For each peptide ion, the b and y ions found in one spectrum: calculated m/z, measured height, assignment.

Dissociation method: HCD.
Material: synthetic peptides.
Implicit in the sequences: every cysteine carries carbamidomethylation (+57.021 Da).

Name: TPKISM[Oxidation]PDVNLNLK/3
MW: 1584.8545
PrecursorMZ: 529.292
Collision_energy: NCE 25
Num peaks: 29
147.11 7 y1
199.11 4 b2
260.20 3 y2
327.20 4 b3
337.68 30 b6²⁺
350.72 4 y6²⁺
374.24 10 y3
386.21 1 b7²⁺
440.29 5 b4
443.72 86 b8²⁺
456.76 100 y8²⁺
487.32 21 y4
493.25 13 b9²⁺
527.32 11 b5
530.28 6 y9²⁺
550.28 4 b10²⁺
601.37 76 y5
606.82 3 b11²⁺
630.34 3 y11²⁺
663.84 1 b12²⁺
674.35 65 b6
694.38 10 y12²⁺
700.44 75 y6
720.38 1 b13²⁺
742.91 14 y13²⁺
815.46 20 y7
886.43 16 b8
912.51 79 y8
985.50 1 b9

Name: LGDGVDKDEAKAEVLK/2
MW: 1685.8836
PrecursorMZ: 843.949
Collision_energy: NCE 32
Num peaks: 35
147.11 53 y1
171.11 10 b2
260.20 68 y2
286.14 18 b3
343.16 31 b4
359.27 31 y3
442.23 22 b5
488.31 18 y4
557.26 29 b6
559.34 26 y5
564.78 9 b11²⁺
565.82 15 y10²⁺
600.30 11 b12²⁺
623.34 26 y11²⁺
664.82 37 b13²⁺
685.35 12 b7
687.44 12 y6
701.38 100 y13²⁺
714.35 36 b14²⁺
758.48 14 y7
758.90 32 y14²⁺
770.90 43 b15²⁺
787.41 38 y15²⁺
800.38 22 b8
887.52 16 y8
929.42 18 b9
1000.46 28 b10
1002.55 41 y9
1128.55 11 b11
1130.64 41 y10
1199.59 10 b12
1245.67 53 y11
1328.63 24 b13
1344.74 6 y12
1540.79 11 b15

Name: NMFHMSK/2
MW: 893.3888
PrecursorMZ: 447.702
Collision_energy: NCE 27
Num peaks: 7
147.11 24 y1
234.14 11 y2
246.09 11 b2
365.19 13 y3
390.68 39 y6²⁺
502.24 26 y4
649.31 100 y5